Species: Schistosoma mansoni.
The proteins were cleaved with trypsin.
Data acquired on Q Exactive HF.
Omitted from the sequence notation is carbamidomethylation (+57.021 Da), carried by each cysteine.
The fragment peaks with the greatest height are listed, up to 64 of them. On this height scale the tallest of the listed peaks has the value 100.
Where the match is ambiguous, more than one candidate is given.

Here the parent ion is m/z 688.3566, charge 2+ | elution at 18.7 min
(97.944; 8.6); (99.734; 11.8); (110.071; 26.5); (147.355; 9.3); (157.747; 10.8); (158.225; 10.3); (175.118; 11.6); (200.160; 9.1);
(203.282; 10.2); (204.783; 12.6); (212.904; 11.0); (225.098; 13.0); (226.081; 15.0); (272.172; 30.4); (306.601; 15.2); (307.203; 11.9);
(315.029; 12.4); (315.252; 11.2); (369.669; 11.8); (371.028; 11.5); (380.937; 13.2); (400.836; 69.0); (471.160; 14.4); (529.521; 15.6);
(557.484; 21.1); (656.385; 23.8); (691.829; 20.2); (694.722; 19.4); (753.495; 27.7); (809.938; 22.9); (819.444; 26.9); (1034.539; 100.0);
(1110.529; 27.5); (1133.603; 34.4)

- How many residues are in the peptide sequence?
  The peptide has 11 residues.

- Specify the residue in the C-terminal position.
  R = arginine.

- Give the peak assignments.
  y1+ at 175.12, b2-H2O+ at 225.10, b2-NH3+ at 226.08, y2+ at 272.17, y5+ at 656.39, y6+ at 819.44, y8+ at 1034.54, y9+ at 1133.60

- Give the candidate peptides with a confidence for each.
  {"QNVSQYQQKPR": "confident, 99%"}

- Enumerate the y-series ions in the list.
  y1, y2, y5, y6, y8 and y9.

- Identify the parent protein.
  Putative sperm nuclear basic protein PL-I isoform PLIb (A0A3Q0KTJ0), residues 43 to 53; it is shared, with other genes numbering 1.